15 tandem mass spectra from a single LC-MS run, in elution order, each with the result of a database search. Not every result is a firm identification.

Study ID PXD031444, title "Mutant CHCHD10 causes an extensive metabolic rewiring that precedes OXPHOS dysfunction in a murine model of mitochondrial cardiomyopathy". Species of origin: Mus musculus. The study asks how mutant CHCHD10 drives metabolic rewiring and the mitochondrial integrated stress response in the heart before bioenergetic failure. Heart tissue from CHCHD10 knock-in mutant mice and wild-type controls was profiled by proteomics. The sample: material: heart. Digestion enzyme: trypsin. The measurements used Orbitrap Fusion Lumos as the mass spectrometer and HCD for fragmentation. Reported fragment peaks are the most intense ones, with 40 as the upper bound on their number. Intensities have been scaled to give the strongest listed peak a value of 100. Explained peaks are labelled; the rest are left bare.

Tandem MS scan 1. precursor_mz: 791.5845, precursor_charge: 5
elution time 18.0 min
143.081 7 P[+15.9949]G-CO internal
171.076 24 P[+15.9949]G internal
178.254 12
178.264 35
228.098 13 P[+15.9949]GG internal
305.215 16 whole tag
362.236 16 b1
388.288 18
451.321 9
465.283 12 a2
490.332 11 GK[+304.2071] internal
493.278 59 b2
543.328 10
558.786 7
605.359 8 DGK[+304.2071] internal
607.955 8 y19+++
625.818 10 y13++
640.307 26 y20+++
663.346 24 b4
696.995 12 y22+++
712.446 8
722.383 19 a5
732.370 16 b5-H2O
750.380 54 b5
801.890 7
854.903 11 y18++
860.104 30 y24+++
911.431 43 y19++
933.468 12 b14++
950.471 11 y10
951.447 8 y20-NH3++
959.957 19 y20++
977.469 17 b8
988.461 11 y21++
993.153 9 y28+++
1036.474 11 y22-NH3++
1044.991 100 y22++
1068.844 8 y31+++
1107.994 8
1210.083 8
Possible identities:
#1 [+304.2071]-GMP[+15.9949]GSP[+15.9949]GGP[+15.9949]GNDGK[+304.2071]P[+15.9949]GPP[+15.9949]GSQGESGRP[+15.9949]GP[+15.9949]PGPSGPR, probability 35%

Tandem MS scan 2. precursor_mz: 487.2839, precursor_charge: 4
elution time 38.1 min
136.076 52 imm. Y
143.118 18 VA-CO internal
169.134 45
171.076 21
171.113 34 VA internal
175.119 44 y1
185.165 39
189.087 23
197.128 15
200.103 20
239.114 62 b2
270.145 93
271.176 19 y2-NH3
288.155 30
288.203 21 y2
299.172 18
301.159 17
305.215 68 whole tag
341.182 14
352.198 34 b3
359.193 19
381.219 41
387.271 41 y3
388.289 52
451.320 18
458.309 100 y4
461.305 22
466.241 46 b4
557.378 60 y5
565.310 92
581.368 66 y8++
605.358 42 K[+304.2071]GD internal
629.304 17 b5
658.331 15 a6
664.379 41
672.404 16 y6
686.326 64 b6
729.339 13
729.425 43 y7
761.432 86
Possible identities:
#1 THINYGVK[+304.2071]GDVAVIR, probability 99%
Formula: C81[13C]7H145N23[15N]2O24 | Calculated monoisotopic mass: 1945.1070 Da | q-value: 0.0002 | Order not shown by the fragments: T1-H2

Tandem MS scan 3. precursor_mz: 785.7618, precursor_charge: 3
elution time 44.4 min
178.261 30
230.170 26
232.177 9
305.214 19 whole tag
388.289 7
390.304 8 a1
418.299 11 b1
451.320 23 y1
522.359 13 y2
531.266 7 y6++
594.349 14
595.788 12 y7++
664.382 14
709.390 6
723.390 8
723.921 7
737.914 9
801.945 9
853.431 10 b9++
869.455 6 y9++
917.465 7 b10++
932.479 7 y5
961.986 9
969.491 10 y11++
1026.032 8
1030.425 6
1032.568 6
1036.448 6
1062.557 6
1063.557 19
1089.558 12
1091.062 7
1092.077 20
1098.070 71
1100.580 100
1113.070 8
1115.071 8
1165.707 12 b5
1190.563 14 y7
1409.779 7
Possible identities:
#1 [+304.2071]-LAEK[+304.2071]DEEMEQAK[+304.2071] with a sodium ion in place of a proton (+21.982 Da) (unlocalised), probability 90%

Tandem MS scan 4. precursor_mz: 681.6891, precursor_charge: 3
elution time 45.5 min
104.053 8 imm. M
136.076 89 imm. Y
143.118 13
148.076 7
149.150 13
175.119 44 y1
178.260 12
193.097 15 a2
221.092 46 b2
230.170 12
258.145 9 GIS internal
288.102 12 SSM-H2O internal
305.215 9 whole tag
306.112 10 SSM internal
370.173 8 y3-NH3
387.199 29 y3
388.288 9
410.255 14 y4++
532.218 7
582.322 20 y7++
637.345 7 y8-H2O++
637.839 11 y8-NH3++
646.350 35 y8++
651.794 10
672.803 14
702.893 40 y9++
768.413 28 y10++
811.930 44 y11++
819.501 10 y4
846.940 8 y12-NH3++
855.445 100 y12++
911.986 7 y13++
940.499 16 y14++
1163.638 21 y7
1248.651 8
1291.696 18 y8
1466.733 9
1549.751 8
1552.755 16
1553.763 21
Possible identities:
#1 YGISSMIQSQEK[+304.2071]PDR, probability 99%
Formula: C81[13C]7H144N22[15N]2O29S | Calculated monoisotopic mass: 2042.0427 Da | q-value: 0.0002 | Order not shown by the fragments: S9-E11, P13-D14

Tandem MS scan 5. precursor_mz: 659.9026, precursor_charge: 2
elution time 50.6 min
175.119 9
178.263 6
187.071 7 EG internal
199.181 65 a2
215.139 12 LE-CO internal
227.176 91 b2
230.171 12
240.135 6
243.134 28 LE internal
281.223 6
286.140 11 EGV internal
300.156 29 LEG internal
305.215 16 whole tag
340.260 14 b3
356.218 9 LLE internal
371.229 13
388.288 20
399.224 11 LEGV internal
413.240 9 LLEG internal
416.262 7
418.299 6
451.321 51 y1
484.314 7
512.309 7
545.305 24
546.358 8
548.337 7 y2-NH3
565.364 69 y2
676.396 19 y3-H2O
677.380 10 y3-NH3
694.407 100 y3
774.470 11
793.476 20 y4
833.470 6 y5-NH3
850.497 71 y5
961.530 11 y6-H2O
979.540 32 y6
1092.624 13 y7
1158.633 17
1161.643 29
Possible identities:
#1 LLLEGVENK[+304.2071], probability 99%
Formula: C53[13C]7H104N12[15N]2O18 | Calculated monoisotopic mass: 1317.7829 Da | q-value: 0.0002 | Order not shown by the fragments: none

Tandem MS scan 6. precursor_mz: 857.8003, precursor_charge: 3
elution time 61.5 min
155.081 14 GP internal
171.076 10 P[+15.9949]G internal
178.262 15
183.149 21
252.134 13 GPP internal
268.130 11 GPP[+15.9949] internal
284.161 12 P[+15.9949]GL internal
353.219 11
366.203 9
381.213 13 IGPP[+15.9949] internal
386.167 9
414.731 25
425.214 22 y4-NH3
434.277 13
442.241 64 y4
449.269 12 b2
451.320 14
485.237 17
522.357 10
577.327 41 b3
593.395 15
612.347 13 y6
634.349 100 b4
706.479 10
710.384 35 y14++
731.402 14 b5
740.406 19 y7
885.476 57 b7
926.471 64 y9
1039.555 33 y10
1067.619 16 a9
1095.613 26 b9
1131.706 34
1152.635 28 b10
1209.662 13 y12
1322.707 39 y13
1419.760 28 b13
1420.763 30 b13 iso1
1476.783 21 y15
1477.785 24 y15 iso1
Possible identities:
#1 [+304.2071]-GSQGPPGPIGPP[+15.9949]GLIGEQGIP[+15.9949]GPR, probability 70%

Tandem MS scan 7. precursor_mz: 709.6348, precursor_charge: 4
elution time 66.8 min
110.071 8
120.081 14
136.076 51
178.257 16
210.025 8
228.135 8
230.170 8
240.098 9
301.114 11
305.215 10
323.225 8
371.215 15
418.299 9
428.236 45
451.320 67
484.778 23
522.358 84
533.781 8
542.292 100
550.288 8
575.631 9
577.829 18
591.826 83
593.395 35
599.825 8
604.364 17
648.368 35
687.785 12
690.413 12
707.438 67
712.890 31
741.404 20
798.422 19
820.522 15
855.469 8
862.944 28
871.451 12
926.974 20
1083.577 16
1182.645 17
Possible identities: none found

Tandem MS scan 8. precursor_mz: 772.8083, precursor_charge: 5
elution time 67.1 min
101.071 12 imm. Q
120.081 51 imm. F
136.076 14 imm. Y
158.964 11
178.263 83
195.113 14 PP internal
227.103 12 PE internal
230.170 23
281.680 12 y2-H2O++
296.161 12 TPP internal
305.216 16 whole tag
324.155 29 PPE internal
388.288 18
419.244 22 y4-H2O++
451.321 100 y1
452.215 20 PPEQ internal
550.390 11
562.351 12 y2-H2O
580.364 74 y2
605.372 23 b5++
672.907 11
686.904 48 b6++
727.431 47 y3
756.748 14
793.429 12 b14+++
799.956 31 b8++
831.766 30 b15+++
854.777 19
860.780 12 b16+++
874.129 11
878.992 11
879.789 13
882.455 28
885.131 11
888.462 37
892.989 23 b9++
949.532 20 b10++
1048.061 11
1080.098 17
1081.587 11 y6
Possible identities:
#1 [+304.2071]-EITEK[+304.2071]YPEWLQSHQDSTPPEQFEK[+304.2071] isolated at M+1, probability 98%
Formula: C156[13C]21H267N35[15N]6O54 | Calculated monoisotopic mass: 3857.9934 Da | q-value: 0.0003 | Order not shown by the fragments: E1-K5, P7-E8, Q11-Q14, T17-P18, P19-Q21

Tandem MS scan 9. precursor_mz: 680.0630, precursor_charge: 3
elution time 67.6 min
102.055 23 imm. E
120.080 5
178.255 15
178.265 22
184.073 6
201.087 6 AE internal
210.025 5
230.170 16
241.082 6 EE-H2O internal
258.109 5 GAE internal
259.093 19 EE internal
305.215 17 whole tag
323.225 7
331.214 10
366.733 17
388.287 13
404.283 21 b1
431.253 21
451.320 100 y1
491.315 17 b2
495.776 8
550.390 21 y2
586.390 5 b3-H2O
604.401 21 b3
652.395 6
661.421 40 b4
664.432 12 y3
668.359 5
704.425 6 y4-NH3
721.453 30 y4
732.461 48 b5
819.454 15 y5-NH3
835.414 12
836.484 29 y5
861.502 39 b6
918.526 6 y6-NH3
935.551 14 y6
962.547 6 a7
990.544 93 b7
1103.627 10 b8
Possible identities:
#1 [+304.2071]-VSIGAEEIVDGNVK[+304.2071], probability 99%
Formula: C77[13C]14H154N18[15N]4O29 | Calculated monoisotopic mass: 2037.1603 Da | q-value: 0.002 | Order not shown by the fragments: none

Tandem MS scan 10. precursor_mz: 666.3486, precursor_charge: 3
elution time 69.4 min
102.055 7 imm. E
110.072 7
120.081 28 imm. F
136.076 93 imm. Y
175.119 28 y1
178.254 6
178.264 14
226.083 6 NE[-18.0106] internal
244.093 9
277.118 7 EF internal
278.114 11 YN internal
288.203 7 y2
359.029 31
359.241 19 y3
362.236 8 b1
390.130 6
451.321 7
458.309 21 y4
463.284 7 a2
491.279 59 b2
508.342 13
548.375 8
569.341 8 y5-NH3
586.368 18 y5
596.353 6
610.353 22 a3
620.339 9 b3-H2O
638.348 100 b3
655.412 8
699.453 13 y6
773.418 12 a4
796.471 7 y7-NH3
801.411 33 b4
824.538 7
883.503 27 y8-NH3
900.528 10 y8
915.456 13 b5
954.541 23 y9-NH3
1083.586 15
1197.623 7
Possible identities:
#1 [+304.2071]-GEFYNE[-18.0106]ASNLQVAIR, probability 90%
Formula: C83[13C]7H138N22[15N]2O27 | Calculated monoisotopic mass: 1996.0339 Da | Order not shown by the fragments: E6-A7, S8-N9

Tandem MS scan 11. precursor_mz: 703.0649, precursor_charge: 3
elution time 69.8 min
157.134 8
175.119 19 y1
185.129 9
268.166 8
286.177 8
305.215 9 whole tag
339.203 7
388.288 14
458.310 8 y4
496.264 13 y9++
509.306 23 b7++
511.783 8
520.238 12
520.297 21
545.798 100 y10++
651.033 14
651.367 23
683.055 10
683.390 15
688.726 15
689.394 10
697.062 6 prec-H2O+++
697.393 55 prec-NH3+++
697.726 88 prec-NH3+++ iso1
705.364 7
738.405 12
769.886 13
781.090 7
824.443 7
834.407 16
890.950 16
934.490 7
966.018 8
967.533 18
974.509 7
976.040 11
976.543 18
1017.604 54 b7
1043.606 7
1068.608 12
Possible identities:
#1 [+304.2071]-RTGAIVDVPVGEELLGR with a sodium ion in place of a proton (+21.982 Da); the site is not settled, probability 25%

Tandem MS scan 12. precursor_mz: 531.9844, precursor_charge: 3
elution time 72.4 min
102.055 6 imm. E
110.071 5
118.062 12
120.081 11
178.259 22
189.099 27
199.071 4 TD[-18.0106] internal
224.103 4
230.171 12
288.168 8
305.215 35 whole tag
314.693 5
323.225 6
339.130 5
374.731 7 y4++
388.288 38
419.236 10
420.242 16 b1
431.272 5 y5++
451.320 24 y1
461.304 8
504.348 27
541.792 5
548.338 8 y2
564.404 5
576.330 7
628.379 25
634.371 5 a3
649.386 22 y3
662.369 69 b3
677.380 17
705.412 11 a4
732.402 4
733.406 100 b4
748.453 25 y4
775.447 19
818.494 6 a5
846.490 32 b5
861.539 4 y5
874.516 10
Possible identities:
#1 [+304.2071]-DLEALVTD[-18.0106]K[+304.2071], probability 85%
#2 [+304.2071]-DLEALVT[-18.0106]DK[+304.2071], probability 5%
Too few site-determining ions to place the modification firmly.
Formula: C59[13C]14H122N12[15N]4O22 | Calculated monoisotopic mass: 1592.9271 Da | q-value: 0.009 | Order not shown by the fragments: L2-E3

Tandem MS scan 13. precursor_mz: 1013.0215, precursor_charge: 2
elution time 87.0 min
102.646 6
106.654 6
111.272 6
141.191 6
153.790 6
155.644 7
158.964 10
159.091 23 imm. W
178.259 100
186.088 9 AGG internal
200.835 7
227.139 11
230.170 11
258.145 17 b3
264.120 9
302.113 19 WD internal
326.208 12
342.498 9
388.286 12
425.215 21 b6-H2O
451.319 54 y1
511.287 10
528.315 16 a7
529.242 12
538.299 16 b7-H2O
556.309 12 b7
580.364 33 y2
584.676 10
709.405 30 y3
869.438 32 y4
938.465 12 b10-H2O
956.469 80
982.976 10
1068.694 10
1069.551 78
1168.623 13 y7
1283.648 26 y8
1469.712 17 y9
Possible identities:
#1 TGVAGGLWDVLSC[+57.0215]EEK[+304.2071], probability 99%
Formula: C82[13C]7H142N20[15N]2O29S | Calculated monoisotopic mass: 2024.0209 Da | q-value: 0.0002 | Order not shown by the fragments: T1-V3, A4-L7, V10-S12

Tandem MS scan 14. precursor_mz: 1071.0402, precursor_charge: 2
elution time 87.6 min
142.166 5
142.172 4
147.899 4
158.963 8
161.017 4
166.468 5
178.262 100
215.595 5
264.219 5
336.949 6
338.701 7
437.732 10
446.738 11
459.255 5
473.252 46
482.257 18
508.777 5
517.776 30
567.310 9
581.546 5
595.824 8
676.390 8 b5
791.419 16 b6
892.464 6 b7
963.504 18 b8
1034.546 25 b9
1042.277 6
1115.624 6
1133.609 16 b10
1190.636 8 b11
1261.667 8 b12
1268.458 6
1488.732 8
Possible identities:
#1 [+304.2071]-GTGGVDTAAVGAVFDISNAD, probability 90%
Formula: C85[13C]7H146N22[15N]2O34 | Calculated monoisotopic mass: 2140.0609 Da | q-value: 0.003 | Order not shown by the fragments: G1-V5, V13-D20

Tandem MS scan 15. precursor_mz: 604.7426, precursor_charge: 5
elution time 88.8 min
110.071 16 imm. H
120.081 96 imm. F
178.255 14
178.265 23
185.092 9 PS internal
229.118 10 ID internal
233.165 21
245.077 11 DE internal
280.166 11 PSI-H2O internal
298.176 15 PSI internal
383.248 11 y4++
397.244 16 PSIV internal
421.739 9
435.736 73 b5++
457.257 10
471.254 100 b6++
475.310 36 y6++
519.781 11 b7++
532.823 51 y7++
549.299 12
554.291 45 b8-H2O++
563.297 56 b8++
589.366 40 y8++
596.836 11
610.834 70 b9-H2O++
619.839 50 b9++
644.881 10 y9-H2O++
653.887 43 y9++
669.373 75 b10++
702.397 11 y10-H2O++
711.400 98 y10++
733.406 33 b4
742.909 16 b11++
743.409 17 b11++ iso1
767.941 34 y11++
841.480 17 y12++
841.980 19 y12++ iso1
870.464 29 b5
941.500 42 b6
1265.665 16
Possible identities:
#1 [+304.2071]-VAEEHAPSIVFIDEIDAIGTK[+304.2071]R isolated at M+1, probability 99%
Formula: C123[13C]14H222N30[15N]4O41 | Calculated monoisotopic mass: 3017.6683 Da | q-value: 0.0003 | Order not shown by the fragments: V1-E4, A17-I18, G19-R22